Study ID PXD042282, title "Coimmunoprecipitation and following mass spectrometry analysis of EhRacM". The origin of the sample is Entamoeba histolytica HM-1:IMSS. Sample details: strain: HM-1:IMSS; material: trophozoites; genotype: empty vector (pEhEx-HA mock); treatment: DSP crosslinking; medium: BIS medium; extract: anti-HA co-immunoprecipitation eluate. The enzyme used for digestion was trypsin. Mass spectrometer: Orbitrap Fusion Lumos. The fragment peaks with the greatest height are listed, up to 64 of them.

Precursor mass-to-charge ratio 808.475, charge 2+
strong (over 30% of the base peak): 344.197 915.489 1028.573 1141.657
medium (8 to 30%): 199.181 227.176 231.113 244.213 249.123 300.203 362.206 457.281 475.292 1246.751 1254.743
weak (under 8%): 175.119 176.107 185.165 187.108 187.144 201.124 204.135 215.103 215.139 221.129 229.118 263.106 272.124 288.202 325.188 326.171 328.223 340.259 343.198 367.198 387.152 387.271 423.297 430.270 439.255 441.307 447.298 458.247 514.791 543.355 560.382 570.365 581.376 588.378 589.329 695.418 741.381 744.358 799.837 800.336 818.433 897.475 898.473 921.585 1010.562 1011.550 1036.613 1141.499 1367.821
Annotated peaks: 175.12 y(1) +R, 288.20 y(2) +L, 387.27 y(3) +V, 589.33 y(5) +SD, 818.43 y(7) +TQ, 915.49 y(8) +P, 458.25 y(8)^2, 1028.57 y(9) +L, 514.79 y(9)^2, 1141.66 y(10) +I, 1254.74 y(11) +I, 1367.82 y(12) +I, 249.12 b(2) +FT, 362.21 b(3) +I, 475.29 b(4) +I, 588.38 b(5) +I, 897.48 y(8)-18, 1010.56 y(9)-18, 1011.55 y(9)-17, 231.11 b(2)-18, 344.20 b(3)-18, 457.28 b(4)-18, 570.37 b(5)-18, 221.13 a(2), 447.30 a(4), 560.38 a(5), 187.11 internal DV-28, 187.14 internal TI-28, 199.18 internal II-28, 215.10 internal DV, 215.14 internal TI, 227.18 internal II, 328.22 internal TII, 340.26 internal III, 441.31 internal TIII
Assignment: FTIIILPTQSDVLR [almost certain, 99%]
PTMs: none
Molecular formula: C75H126N18O21
Explained intensity: 78%
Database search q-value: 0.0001
Protein match: Ral GTPase-activating protein subunit alpha/beta N-terminal domain-containing protein (EHI_170170, C4M1D9)
Protein's organism: Entamoeba histolytica
Measured neutral mass: 1614.935 Da
Stretches of unproven order: F1-T2, T8-Q9, S10-D11